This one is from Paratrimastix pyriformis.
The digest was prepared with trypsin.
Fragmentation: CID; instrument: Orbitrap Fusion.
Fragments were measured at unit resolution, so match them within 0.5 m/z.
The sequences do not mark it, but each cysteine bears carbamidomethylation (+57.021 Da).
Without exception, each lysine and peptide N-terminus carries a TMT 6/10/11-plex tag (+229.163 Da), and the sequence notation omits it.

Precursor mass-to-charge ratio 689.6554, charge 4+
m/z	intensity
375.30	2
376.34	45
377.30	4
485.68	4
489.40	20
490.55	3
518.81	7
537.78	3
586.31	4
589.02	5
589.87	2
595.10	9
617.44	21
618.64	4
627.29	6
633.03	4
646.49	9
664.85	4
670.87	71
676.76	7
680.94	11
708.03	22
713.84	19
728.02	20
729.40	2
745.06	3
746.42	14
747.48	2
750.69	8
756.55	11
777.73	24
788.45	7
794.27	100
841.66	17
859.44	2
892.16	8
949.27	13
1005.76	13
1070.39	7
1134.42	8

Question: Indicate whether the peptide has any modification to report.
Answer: No reportable modification.

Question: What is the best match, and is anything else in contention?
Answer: KQTAYQLYVQTNLEQIK
Posterior probability: 99%

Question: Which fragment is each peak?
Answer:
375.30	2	unassigned
376.34	45	y1
377.30	4	y1 isotope
485.68	4	unassigned
489.40	20	y2
490.55	3	y2 isotope
518.81	7	unassigned
537.78	3	unassigned
586.31	4	unassigned
589.02	5	unassigned
589.87	2	unassigned
595.10	9	unassigned
617.44	21	y3
618.64	4	unassigned
627.29	6	unassigned
633.03	4	unassigned
646.49	9	b7^2+
664.85	4	unassigned
670.87	71	unassigned
676.76	7	unassigned
680.94	11	unassigned
708.03	22	unassigned
713.84	19	unassigned
728.02	20	b8^2+
729.40	2	y4-17
745.06	3	unassigned
746.42	14	y4
747.48	2	y4 isotope
750.69	8	unassigned
756.55	11	unassigned
777.73	24	b9^2+
788.45	7	a3
794.27	100	unassigned
841.66	17	b10^2+
859.44	2	y5
892.16	8	b11^2+
949.27	13	b12^2+
1005.76	13	b13^2+
1070.39	7	b14^2+
1134.42	8	b15^2+

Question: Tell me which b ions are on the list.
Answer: b7, b8, b9, b10, b11, b12, b13, b14 and b15.

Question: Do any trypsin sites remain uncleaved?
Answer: Yes: after K1 (1 in all).